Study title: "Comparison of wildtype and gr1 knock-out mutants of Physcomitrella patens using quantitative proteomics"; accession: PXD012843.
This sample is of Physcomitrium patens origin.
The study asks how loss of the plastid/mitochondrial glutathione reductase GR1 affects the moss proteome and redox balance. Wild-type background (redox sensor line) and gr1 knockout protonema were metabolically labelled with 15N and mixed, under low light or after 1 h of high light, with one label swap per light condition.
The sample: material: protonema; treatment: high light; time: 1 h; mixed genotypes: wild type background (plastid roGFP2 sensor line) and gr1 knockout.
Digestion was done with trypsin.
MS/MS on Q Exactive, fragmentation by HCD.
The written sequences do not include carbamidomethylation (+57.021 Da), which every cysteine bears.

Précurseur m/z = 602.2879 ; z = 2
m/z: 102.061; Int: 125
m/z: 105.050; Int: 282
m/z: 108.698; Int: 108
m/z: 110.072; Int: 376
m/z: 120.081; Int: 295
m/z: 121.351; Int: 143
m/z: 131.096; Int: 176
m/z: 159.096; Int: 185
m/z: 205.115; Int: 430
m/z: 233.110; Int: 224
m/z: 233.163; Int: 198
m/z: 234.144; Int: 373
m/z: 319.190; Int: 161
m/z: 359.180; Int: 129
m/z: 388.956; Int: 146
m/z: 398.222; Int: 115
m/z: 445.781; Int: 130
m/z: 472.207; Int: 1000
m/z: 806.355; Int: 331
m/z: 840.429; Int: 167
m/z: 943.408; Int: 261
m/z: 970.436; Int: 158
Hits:
1. FLHEEQGESK: 0.90
Mods: none; Calculated mass: 1202.5568 Da; Precursor error: +3.7 ppm; Bonds covered: 3 of 9; Neutral mass: 1202.561 Da; Order not shown by the fragments: F1-L2, E4-E8, S9-K10
Peak annotations:
imm. H: 110.072
imm. F: 120.081
a2: 233.163
y2: 234.144
b3: 398.222
y8^2+: 472.207
y7: 806.355
y8: 943.408
b8: 970.436